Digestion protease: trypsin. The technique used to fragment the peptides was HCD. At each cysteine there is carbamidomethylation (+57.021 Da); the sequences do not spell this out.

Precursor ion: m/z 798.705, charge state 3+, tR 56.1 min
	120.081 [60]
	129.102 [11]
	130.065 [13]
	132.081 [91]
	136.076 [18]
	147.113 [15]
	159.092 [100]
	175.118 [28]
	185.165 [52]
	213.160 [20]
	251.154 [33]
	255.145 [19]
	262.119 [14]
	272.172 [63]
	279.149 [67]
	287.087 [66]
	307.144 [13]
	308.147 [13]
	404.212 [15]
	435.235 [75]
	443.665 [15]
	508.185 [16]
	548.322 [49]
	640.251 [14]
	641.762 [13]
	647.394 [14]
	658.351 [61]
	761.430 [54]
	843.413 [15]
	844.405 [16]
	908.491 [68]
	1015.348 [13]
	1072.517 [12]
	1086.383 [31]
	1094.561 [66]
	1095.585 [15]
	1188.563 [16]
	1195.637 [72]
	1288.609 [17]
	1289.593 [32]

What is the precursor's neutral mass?
First m/z − 1.00728, then × 3: 2393.093 Da.

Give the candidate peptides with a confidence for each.
[+42.0106]-DEGGNQQDEAITWFNVIYPR (confidence 0.99)

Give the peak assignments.
  120.081 F immonium
  136.076 Y immonium
  159.092 W immonium
  175.118 y1
  185.165 internal VI-28
  213.160 internal VI
  255.145 y2-17
  262.119 internal FN
  272.172 y2
  287.087 b2
  435.235 y3
  548.322 y4
  647.394 y5
  761.430 y6
  908.491 y7
  1015.348 b9
  1086.383 b10
  1094.561 y8
  1195.637 y9

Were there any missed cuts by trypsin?
No.

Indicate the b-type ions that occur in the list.
b2, b9 and b10.